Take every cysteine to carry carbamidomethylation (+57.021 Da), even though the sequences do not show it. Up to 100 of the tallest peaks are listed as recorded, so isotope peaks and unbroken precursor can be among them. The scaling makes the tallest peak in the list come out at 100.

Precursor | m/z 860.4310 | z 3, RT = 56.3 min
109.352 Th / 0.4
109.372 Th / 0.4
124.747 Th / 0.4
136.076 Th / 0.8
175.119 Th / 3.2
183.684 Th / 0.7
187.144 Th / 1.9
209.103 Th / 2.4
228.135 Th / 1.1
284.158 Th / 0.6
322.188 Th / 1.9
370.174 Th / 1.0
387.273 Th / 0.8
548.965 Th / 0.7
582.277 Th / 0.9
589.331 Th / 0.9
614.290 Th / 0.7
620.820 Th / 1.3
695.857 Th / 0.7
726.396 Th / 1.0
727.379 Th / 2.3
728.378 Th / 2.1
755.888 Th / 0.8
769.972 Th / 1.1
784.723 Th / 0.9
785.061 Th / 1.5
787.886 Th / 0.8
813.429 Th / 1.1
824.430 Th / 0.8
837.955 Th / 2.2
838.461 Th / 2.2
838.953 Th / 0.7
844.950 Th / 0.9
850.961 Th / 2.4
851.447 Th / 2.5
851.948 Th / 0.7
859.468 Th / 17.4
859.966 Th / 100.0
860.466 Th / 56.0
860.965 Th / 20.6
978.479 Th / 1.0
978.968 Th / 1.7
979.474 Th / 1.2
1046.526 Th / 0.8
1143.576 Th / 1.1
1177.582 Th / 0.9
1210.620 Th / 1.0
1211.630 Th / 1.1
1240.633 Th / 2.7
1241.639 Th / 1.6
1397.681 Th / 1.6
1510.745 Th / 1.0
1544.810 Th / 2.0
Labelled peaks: 175.119 = y1 | 387.273 = y3 | 589.331 = y5 | 726.396 = y6 | 813.429 = y7 | 1143.576 = y10 | 1240.633 = y11 | 620.820 = y11^2 | 978.479 = y17^2 | 784.723 = y21^3 | 228.135 = b2 | 136.076 = Y immonium | 785.061 = y21^3 M+1 | 1241.639 = y11 M+1
Leading candidate: LNPSVIHQDATYPTTQSHSDLVR
Reliability: highly likely, 90%
Matched intensity: 7% | Bond coverage: 9 of 22 | From protein: Rho guanine nucleotide exchange factor 28 (ARHGEF28, Q8N1W1) | Observed mass: 2578.271 Da | Order taken from the database: L1-N2, P3-I6, H7-Y12, T14-Q16, S19-D20, L21-V22

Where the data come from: The sample is from Homo sapiens. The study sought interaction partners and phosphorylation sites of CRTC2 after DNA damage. Recorded for this sample: strain: HCCLM3; material: cells; treatment: ionizing irradiation; extract: CRTC2 pull-down, tryptic digest. Proteins were cut into peptides with trypsin. Instrument = Orbitrap Eclipse; fragmentation = HCD.